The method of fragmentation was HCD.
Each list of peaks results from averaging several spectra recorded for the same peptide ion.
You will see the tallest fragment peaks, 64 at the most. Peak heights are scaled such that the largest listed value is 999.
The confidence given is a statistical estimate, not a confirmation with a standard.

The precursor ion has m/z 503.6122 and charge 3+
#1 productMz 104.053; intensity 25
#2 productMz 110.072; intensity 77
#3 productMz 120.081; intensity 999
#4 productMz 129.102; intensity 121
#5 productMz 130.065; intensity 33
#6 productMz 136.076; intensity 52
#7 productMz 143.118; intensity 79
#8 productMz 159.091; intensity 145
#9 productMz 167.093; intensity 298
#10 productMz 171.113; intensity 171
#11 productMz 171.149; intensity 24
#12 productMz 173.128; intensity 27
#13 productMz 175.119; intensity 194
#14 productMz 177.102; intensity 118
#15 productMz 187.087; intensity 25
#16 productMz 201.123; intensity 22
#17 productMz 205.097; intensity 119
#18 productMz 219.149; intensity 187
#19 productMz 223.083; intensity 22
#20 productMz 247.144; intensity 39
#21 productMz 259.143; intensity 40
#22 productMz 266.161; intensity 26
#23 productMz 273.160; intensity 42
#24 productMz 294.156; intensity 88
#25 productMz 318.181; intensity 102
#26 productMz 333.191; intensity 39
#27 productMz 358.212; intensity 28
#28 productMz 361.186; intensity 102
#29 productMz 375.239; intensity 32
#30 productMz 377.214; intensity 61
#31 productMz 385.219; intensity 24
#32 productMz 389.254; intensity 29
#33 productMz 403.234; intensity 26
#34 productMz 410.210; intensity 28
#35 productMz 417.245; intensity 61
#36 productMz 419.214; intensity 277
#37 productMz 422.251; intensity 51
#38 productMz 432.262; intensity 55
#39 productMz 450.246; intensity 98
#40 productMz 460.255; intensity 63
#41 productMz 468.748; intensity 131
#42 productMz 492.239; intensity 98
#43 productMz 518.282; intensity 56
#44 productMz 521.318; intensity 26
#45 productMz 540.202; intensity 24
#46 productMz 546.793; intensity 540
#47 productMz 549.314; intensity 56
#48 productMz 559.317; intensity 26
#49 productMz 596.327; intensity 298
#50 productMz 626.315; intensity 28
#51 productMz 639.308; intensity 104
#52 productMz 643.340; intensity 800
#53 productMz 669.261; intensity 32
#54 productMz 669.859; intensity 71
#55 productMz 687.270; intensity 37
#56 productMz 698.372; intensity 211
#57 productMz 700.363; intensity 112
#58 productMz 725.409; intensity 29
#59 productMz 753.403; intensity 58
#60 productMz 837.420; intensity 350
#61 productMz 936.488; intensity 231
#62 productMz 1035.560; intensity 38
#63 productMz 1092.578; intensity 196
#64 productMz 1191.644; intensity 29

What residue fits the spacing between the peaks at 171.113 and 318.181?
Here the gap is 147.068, a match for phenylalanine (F) with its residue mass of 147.068.

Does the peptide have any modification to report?
Yes, the following: carbamidomethylation on H8.

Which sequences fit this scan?
1) IGFVGVVH(+57.02)PELER, probability 98%

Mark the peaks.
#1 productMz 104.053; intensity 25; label unassigned
#2 productMz 110.072; intensity 77; label imm. H
#3 productMz 120.081; intensity 999; label imm. F
#4 productMz 129.102; intensity 121; label unassigned
#5 productMz 130.065; intensity 33; label unassigned
#6 productMz 136.076; intensity 52; label unassigned
#7 productMz 143.118; intensity 79; label a2
#8 productMz 159.091; intensity 145; label unassigned
#9 productMz 167.093; intensity 298; label unassigned
#10 productMz 171.113; intensity 171; label b2
#11 productMz 171.149; intensity 24; label unassigned
#12 productMz 173.128; intensity 27; label unassigned
#13 productMz 175.119; intensity 194; label y1
#14 productMz 177.102; intensity 118; label internal-GF-CO
#15 productMz 187.087; intensity 25; label unassigned
#16 productMz 201.123; intensity 22; label unassigned
#17 productMz 205.097; intensity 119; label internal-GF
#18 productMz 219.149; intensity 187; label internal-FV-CO
#19 productMz 223.083; intensity 22; label unassigned
#20 productMz 247.144; intensity 39; label internal-FV
#21 productMz 259.143; intensity 40; label unassigned
#22 productMz 266.161; intensity 26; label internal-VH(+57.02)-CO
#23 productMz 273.160; intensity 42; label unassigned
#24 productMz 294.156; intensity 88; label internal-VH(+57.02)
#25 productMz 318.181; intensity 102; label b3
#26 productMz 333.191; intensity 39; label unassigned
#27 productMz 358.212; intensity 28; label unassigned
#28 productMz 361.186; intensity 102; label internal-GFVG
#29 productMz 375.239; intensity 32; label unassigned
#30 productMz 377.214; intensity 61; label unassigned
#31 productMz 385.219; intensity 24; label unassigned
#32 productMz 389.254; intensity 29; label a4
#33 productMz 403.234; intensity 26; label internal-FVGV
#34 productMz 410.210; intensity 28; label y6-H2O++
#35 productMz 417.245; intensity 61; label b4
#36 productMz 419.214; intensity 277; label y6++
#37 productMz 422.251; intensity 51; label unassigned
#38 productMz 432.262; intensity 55; label unassigned
#39 productMz 450.246; intensity 98; label internal-GVVH(+57.02)
#40 productMz 460.255; intensity 63; label unassigned
#41 productMz 468.748; intensity 131; label y7++
#42 productMz 492.239; intensity 98; label unassigned
#43 productMz 518.282; intensity 56; label y8++
#44 productMz 521.318; intensity 26; label unassigned
#45 productMz 540.202; intensity 24; label unassigned
#46 productMz 546.793; intensity 540; label b10++
#47 productMz 549.314; intensity 56; label unassigned
#48 productMz 559.317; intensity 26; label unassigned
#49 productMz 596.327; intensity 298; label y10++
#50 productMz 626.315; intensity 28; label y5-NH3
#51 productMz 639.308; intensity 104; label unassigned
#52 productMz 643.340; intensity 800; label y5
#53 productMz 669.261; intensity 32; label unassigned
#54 productMz 669.859; intensity 71; label y11++
#55 productMz 687.270; intensity 37; label unassigned
#56 productMz 698.372; intensity 211; label y12++
#57 productMz 700.363; intensity 112; label unassigned
#58 productMz 725.409; intensity 29; label unassigned
#59 productMz 753.403; intensity 58; label unassigned
#60 productMz 837.420; intensity 350; label y6
#61 productMz 936.488; intensity 231; label y7
#62 productMz 1035.560; intensity 38; label y8
#63 productMz 1092.578; intensity 196; label b10
#64 productMz 1191.644; intensity 29; label y10

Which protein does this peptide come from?
Phenylalanine--tRNA ligase beta subunit (pheT, P07395), residues 659 to 671.